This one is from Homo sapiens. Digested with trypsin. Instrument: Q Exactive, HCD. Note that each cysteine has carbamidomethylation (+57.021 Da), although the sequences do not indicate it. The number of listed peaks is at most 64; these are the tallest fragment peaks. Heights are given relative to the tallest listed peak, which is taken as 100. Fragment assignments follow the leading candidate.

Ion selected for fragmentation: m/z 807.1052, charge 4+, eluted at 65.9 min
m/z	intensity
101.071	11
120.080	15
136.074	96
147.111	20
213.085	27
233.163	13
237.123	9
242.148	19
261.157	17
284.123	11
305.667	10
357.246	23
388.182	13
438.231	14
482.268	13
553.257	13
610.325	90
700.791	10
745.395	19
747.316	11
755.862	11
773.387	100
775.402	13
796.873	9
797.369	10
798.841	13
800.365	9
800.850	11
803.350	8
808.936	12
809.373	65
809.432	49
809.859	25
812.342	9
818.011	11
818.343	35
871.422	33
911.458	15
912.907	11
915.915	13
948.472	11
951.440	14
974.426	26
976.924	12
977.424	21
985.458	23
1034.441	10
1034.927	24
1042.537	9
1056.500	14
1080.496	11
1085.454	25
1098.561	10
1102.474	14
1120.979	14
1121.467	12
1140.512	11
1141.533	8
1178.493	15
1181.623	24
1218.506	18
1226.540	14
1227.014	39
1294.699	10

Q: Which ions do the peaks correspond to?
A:
Imm-Q	101.071
Imm-Y	136.074
y1	147.111
int PD	213.085
int IQ	242.148
int PDA	284.123
b5(2+)	305.667
y4	438.231
b4	482.268
y5	553.257
b5	610.325
a6	745.395
b6	773.387
y14(2+)	798.841
y22(3+)	818.343
y16(2+)	912.907
y17(2+)	977.424
b8	985.458
b18-H2O(2+)	1034.441
y18(2+)	1034.927
b9	1056.500
y19(2+)	1085.454
y20(2+)	1120.979
y10	1140.512
y21(2+)	1178.493
y22-NH3(2+)	1218.506
y22(2+)	1227.014

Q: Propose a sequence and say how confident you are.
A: RPDIQYPDATDEDITSHMESEELN[Deamidated]GAYK
Probability correct: 0.98

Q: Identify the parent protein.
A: Osteopontin (SPP1, P10451), residues 176 to 203.

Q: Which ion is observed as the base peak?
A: The peak at m/z 773.387 belongs to b6, i.e. the first 6 residues (RPDIQY), charge 1+.

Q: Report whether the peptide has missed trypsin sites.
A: There are none.

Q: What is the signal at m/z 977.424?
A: The identity of the m/z 977.424 peak is y17(2+): the last 17 residues (EDITSHMESEELNGAYK), charge 2+.